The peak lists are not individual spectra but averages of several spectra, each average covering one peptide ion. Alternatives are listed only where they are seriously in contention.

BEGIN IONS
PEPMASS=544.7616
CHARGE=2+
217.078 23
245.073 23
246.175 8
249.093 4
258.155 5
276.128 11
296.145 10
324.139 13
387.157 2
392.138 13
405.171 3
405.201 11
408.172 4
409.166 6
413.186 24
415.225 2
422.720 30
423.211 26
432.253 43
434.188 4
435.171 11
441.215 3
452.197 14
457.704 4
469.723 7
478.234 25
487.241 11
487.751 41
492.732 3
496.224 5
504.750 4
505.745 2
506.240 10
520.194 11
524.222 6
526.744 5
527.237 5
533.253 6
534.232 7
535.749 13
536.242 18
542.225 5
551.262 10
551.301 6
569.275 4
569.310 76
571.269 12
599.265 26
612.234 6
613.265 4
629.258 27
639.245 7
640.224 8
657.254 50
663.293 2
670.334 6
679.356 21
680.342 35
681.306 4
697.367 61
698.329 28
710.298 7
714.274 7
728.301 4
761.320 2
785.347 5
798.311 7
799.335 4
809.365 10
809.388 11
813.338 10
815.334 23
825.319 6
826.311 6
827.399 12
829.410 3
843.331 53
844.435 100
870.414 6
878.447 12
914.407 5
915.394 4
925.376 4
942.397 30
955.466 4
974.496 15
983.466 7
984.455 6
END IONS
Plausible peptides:
#1 DEFQHWVK (prob. 99%)
Mods: none | Elemental formula: C51H69N13O14 | Calculated monoisotopic mass: 1087.5087 Da | Bond coverage: 7 of 7
Fragment matches: 217.078 (a2+); 245.073 (b2+); 246.175 (y2+); 276.128 (int FQ); 296.145 (int HW-CO); 324.139 (int HW); 387.157 (int EFQ-H2O); 392.138 (b3+); 405.171 (int EFQ); 413.186 (int FQH); 415.225 (y3-NH3+); 422.720 (y6++); 423.211 (int HWV); 432.253 (y3+); 452.197 (int QHW); 478.234 (y7-H2O++); 487.241 (y7++); 520.194 (b4+); 535.749 (p-H2O++); 536.242 (p-NH3++); 542.225 (int EFQH); 551.262 (int QHWV); 551.301 (y4-H2O+); 569.310 (y4+); 599.265 (int FQHW); 629.258 (a5+); 639.245 (b5-H2O+); 640.224 (b5-NH3+); 657.254 (b5+); 680.342 (y5-NH3+); 697.367 (y5+); 815.334 (a6+); 825.319 (b6-H2O+); 826.311 (b6-NH3+); 827.399 (y6-NH3+); 843.331 (b6+); 844.435 (y6+); 914.407 (a7+); 925.376 (b7-NH3+); 942.397 (b7+); 955.466 (y7-H2O+)

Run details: Organism: Zea mays. The data were collected using CID fragmentation.